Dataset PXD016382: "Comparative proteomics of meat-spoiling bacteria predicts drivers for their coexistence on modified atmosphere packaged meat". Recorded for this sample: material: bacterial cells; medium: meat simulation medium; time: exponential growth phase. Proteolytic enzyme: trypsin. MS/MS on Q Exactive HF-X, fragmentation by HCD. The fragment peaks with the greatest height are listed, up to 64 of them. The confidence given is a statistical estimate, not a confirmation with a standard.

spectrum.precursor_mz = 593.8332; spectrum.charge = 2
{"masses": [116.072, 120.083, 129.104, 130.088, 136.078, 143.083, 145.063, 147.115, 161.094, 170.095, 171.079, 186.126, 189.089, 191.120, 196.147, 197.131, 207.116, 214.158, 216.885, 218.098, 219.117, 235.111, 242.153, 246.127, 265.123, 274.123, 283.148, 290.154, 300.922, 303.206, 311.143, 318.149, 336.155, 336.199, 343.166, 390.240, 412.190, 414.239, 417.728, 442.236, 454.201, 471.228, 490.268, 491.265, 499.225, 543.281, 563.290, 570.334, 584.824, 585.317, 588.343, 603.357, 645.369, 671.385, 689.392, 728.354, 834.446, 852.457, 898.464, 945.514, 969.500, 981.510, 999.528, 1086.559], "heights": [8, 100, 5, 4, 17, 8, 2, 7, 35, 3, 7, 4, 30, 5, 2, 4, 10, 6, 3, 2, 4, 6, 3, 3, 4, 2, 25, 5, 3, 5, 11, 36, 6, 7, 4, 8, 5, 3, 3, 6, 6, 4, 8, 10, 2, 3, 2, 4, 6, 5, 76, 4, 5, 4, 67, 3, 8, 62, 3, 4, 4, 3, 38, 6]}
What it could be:
1. QINDLITNQK 0.90
Modified residues: none | Theoretical neutral mass: 1185.6354 Da | Precursor error: +13.9 ppm | Explained intensity: 8% | Neutral mass: 1185.652 Da | Order taken from the database: Q1-I2, N3-D4, T7-Q9
Labelled peaks: 129.10 y1-H2O; 130.09 y1-NH3; 147.12 y1; 214.16 a2; 242.15 b2; 454.20 b4-NH3; 471.23 b4; 490.27 y4; 584.82 precursor-H2O(2+); 585.32 precursor-NH3(2+); 603.36 y5; 945.51 y8
Another precursor seems to contribute: TSFYTPTSGVK (2+, m/z 594.31): 189.09 b2; 303.21 y3; 390.24 y4; 499.23 b4; 588.34 y6; 689.39 y7; 852.46 y8; 999.53 y9; 1086.56 y10